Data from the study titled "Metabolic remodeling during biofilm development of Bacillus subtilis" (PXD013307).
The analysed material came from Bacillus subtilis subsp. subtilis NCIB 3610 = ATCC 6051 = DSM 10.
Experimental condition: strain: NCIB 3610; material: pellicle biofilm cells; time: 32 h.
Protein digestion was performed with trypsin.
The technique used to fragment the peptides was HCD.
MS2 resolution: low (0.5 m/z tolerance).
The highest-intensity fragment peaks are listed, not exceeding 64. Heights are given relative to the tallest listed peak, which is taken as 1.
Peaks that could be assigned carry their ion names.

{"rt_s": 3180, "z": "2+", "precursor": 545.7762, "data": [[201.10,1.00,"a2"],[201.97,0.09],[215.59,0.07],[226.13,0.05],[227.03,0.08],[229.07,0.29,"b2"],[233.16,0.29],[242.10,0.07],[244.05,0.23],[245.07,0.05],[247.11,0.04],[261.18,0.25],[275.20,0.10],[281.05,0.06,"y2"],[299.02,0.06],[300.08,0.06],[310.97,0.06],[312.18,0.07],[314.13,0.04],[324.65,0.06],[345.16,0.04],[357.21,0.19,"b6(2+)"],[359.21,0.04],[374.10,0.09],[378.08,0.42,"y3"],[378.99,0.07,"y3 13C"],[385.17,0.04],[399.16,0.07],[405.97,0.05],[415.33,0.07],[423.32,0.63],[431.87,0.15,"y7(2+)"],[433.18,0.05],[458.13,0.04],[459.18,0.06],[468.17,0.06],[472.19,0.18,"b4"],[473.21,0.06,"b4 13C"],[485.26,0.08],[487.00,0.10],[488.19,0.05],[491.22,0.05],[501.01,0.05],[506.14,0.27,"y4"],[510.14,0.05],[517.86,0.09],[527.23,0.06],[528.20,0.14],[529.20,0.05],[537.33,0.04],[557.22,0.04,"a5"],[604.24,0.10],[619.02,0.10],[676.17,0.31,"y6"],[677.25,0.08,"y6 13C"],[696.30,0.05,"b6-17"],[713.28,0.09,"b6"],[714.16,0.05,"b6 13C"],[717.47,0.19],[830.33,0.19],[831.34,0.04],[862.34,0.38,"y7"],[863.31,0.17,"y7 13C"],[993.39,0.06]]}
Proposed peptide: DIWGIKPMM (confident, 99%)
PTMs: none
Formula: C50H79N11O12S2
Calculated mass: 1089.5351 Da
Error: +2.5 ppm
Cleavages seen: 6 of 8
Protein: Glycogen phosphorylase (glgP, P39123)
Taxon: Bacillus subtilis
Measured neutral mass: 1089.538 Da